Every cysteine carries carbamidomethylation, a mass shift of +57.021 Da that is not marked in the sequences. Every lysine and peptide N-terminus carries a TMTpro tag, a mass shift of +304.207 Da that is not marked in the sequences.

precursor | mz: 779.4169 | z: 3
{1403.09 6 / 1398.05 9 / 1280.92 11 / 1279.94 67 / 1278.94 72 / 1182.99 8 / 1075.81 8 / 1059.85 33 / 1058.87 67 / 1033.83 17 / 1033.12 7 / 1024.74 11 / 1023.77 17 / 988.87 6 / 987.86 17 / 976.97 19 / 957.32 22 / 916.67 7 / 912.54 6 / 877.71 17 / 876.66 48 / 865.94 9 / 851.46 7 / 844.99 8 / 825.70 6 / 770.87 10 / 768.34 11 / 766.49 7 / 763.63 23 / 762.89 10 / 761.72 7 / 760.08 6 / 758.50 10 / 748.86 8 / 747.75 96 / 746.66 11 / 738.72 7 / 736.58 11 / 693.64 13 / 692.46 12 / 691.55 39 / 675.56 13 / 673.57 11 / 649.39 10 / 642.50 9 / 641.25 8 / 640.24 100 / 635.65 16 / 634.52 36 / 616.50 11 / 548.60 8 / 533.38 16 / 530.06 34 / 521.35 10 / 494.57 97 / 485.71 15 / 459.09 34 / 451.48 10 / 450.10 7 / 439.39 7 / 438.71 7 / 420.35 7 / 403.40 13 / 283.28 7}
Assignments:
* 642.50 = y5
* 876.66 = y7
* 1023.77 = y8
* 1278.94 = y11
* 640.24 = y11²⁺
* 675.56 = y12²⁺
* 420.35 = b1
* 533.38 = b2
* 634.52 = b3
* 691.55 = b4
* 916.67 = b6
* 459.09 = b6²⁺
* 987.86 = b7
* 494.57 = b7²⁺
* 1058.87 = b8
* 530.06 = b8²⁺
* 976.97 = b16²⁺
* 1033.12 = b17²⁺
* 761.72 = y6-H2O
* 616.50 = b3-H2O
* 673.57 = b4-H2O
* 635.65 = b3 isotope
* 692.46 = b4 isotope
* 877.71 = y7 isotope
* 988.87 = b7 isotope
* 1024.74 = y8 isotope
* 1059.85 = b8 isotope
* 1279.94 = y11 isotope
Call: DITGPQAAPSAFPHQELPR - 0.99
Chemical formula: C98[13C]7H163N27[15N]2O31
Theoretical neutral mass: 2335.2245 Da
Error: +1.9 ppm
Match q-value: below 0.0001
Neutral mass: 2335.229 Da

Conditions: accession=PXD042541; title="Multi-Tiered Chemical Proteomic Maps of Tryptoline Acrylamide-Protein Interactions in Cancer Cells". Species: Homo sapiens. Experimental condition: strain: Ramos; material: cells. For digestion, trypsin was used. The peptide ions were fragmented by CID. Expect fragment mass errors of up to 0.5 m/z.